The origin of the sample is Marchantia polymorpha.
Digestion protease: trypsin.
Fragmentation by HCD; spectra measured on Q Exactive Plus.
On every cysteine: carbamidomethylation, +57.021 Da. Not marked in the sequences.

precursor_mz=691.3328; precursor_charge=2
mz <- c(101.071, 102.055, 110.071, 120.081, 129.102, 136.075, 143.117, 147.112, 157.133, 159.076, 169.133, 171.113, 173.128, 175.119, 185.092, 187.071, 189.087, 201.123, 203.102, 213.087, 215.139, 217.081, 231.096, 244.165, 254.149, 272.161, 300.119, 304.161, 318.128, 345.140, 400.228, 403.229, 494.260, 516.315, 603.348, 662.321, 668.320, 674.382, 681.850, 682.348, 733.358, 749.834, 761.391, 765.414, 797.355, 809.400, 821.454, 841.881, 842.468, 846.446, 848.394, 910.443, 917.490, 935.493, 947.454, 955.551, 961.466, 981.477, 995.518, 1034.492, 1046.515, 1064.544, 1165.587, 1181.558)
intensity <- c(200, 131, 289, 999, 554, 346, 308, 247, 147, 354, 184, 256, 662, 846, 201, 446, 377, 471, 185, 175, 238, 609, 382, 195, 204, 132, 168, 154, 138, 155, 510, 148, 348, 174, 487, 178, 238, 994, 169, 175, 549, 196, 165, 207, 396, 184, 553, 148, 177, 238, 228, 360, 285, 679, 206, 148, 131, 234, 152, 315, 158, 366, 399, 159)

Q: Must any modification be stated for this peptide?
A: None.

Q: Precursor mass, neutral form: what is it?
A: Applying (m/z − 1.00728) × 2 yields 1380.651 Da.

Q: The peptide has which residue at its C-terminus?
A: Arginine (R).

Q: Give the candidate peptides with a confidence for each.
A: SETENFASLVER (99%)

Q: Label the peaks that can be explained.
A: 102.055 = E immonium, 120.081 = F immonium, 175.119 = y1, 189.087 = a2, 217.081 = b2, 254.149 = internal-ASL-H2O, 272.161 = internal-ASL, 300.119 = b3-H2O, 304.161 = y2, 318.128 = b3, 345.140 = internal-TEN, 403.229 = y3, 516.315 = y4, 603.348 = y5, 674.382 = y6, 821.454 = y7, 917.490 = y8-H2O, 935.493 = y8, 1046.515 = y9-H2O, 1064.544 = y9, 1165.587 = y10

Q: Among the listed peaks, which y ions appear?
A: y1, y2, y3, y4, y5, y6, y7, y8, y9 and y10.

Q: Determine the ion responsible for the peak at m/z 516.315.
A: m/z 516.315 is due to y4, that is, the last 4 residues (LVER), charge 1+.